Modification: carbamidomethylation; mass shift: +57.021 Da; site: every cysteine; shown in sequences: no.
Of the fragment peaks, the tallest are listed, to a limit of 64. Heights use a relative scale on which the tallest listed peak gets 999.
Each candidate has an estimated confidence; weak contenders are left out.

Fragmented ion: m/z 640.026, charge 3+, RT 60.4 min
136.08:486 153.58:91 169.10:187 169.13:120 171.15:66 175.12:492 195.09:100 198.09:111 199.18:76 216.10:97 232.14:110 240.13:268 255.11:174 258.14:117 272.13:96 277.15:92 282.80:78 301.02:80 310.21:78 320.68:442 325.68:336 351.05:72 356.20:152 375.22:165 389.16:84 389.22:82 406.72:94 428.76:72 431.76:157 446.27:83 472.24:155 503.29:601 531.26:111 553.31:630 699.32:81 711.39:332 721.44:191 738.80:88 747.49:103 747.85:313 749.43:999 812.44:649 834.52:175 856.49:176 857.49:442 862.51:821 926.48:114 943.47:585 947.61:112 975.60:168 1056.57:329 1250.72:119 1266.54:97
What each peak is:
749.43: b7
862.51: b8
812.44: y8
553.31: b5
503.29: y5
943.47: y9
175.12: y1
320.68: y6²⁺
325.68: b6²⁺
711.39: y7
1056.57: y10
240.13: int. GTV-H2O
721.44: a7
169.10: int. PA
834.52: a8
255.11: b2-NH3
975.60: b9
375.22: b7²⁺
431.76: b8²⁺
472.24: y9²⁺
356.20: y7²⁺
258.14: int. GTV
195.09: int. HG
272.13: b2
406.72: y8²⁺
277.15: b5²⁺
446.27: y4
310.21: int. LPV
Leading candidate: DRPALPVIIMTAHGTVAR 99%
Modified residues: none
Formula: C84H144N26O23S
Share of listed intensity explained: 72%
Cleavages seen: 12 of 17
Source protein: Acetoacetate metabolism regulatory protein AtoC (atoC, A0A0K2GID8)
Protein positions: 71-88
Neutral mass: 1917.056 Da

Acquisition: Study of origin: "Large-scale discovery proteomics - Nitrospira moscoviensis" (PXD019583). Taxon: Nitrospira moscoviensis. Digestion protease: trypsin. Spectrometer: Q Exactive.